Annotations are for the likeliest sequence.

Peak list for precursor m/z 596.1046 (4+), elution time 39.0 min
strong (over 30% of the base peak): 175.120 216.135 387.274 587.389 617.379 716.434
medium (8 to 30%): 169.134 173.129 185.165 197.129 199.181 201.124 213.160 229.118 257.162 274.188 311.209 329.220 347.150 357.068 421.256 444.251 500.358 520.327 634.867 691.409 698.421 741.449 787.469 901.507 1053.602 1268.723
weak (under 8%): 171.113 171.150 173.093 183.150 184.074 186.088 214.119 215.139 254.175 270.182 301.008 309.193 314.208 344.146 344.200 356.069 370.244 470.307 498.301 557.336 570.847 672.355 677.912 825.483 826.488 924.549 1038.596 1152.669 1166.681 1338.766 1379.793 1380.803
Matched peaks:
| m/z | ion |
|---|---|
| 175.120 | y1 |
| 274.188 | y2 |
| 387.274 | y3 |
| 500.358 | y4 |
| 587.389 | y5 |
| 716.434 | y6 |
| 787.469 | y7 |
| 901.507 | y8 |
| 216.135 | b2 |
| 329.220 | b3 |
| 444.251 | b4 |
| 557.336 | b5 |
| 672.355 | b6 |
| 1268.723 | b11 |
| 634.867 | b11^2 |
| 691.409 | b12^2 |
| 257.162 | y2-17 |
| 370.244 | y3-17 |
| 698.421 | y6-18 |
| 311.209 | b3-18 |
| 173.129 | SL-28 internal |
| 185.165 | LV-28 internal |
| 186.088 | NA internal |
| 201.124 | SL internal |
| 213.160 | LV internal |
| 214.119 | VN internal |
| 229.118 | LD internal |
| 314.208 | SLL internal |
| 344.146 | DLD internal |
Candidate peptides:
#1 SKLDLDLVRVELVNAESLLVR - 0.90
Modifications: none
Matched intensity: 64%
Cleavages seen: 15 of 20
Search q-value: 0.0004
Protein: Putative Outer membrane protein TolC (NITMOv2_1475, A0A0K2GBF3)
Residues whose order the peaks leave open: S1-K2, L7-E11

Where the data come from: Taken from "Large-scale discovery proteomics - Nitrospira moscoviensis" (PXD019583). The sample analysed here came from Nitrospira moscoviensis. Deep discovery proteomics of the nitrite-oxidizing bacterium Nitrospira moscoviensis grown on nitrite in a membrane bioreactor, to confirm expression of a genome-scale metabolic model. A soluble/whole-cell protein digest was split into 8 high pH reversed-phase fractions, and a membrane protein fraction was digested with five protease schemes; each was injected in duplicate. Experimental condition: strain: M-1; genome: NZ_CP011801.1; material: cells; medium: NOB mineral salts medium with nitrite; setting: membrane bioreactor, steady state; extract: membrane protein fraction (DDM solubilised). Proteins were proteolysed with trypsin. Instrument used: Q Exactive.